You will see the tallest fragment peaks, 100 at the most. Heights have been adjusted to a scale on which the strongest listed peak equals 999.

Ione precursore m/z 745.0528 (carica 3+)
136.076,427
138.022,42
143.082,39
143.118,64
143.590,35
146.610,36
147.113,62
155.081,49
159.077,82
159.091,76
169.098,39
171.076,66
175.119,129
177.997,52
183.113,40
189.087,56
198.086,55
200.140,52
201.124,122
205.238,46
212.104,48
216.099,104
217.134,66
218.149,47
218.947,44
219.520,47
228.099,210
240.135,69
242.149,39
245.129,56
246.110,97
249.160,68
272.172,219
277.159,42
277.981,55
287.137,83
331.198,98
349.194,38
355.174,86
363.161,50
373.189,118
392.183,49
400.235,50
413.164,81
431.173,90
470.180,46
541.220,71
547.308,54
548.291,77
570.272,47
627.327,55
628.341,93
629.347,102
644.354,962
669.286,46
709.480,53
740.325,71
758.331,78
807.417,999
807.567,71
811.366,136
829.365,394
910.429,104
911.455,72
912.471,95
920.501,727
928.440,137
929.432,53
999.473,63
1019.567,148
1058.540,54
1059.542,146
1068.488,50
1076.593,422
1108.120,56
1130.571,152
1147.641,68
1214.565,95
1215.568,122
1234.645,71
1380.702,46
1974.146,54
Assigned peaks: y_1 +R = 175.12; y_2 +P = 272.17; y_3 +Q = 400.24; y_4 +F = 547.31; y_5 +P = 644.35; y_6 +Y = 807.42; y_7 +I = 920.50; y_8 +V = 1019.57; y_9 +G = 1076.59; y_10 +A = 1147.64; y_11 +S = 1234.65; b_6 = 431.17; b_11 = 758.33; b_12 +A = 829.37; b_13 +V = 928.44; b_14 +A = 999.47; b_17 +SAG = 1214.57; y_5-NH3 = 627.33; b_6-H2O = 413.16; b_7-H2O = 470.18; b_8-H2O = 541.22; b_10-H2O = 669.29; b_11-H2O = 740.33; b_12-H2O = 811.37; b_13-H2O = 910.43; b_15-H2O = 1068.49; internal AA = 143.08; internal AS = 159.08; internal SAG-H2O = 198.09; internal SAG = 216.10; internal PF-CO = 217.13; internal AAV = 242.15; internal PF = 245.13; internal ASAG = 287.14; internal PFQ = 373.19; imm(Y) = 136.08; b_17 iso1 = 1215.57
Call: GAGGGMGAGAAAVASAGVIYPFQPR
How sure: 0.90
Modifications: none
Calculated monoisotopic mass: 2232.1110 Da
Mass error: +11.5 ppm
Precursor neutral mass: 2232.137 Da
Likely interfering peptide: STGLAFSLYQAMAK [z=2] - y_1 = 147.11; b_2 = 189.09; y_2 = 218.15; b_3 = 246.11; y_3 = 349.19; y_5 = 548.29; y_9 = 1058.54

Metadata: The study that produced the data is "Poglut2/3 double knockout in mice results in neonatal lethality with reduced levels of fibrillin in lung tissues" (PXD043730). This sample is of Mus musculus origin. Enzyme used for proteolysis: trypsin. Fragmentation: HCD; instrument: Q Exactive.